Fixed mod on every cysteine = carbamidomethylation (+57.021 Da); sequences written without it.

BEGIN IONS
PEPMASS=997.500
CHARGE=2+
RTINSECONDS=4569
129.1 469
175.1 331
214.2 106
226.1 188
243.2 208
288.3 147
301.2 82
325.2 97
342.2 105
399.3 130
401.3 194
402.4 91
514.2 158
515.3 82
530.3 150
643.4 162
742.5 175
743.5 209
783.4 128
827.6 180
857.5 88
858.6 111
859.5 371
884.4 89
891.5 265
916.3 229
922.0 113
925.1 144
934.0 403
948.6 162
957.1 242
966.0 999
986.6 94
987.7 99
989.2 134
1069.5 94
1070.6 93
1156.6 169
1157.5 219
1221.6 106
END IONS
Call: VNKGDM[+15.9949]LSM[+15.9949]EDVLEILR
How sure: 99%
PTMs: oxidation on M6 and oxidation on M9
Share of listed intensity explained: 25%
Bond coverage: 12 of 16
Measured neutral mass: 1992.985 Da
Ion assignments: y1 = 175.1 | y3 = 401.3 | y6 = 742.5 | y5 = 643.4 | b5 = 514.2 | y4 = 530.3 | y2 = 288.3 | b4 = 399.3 | b2 = 214.2 | b3 = 342.2 | b3-NH3 = 325.2 | y8 = 986.6 | y7 = 857.5

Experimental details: Sample details: organism: Salmonella enterica serovar Typhimurium; material: cells; medium: M9CA medium with glucose. Enzyme used for proteolysis: trypsin. The peptides were measured on Orbitrap Fusion Lumos. Fragment masses are of low resolution, good to about 0.5 m/z.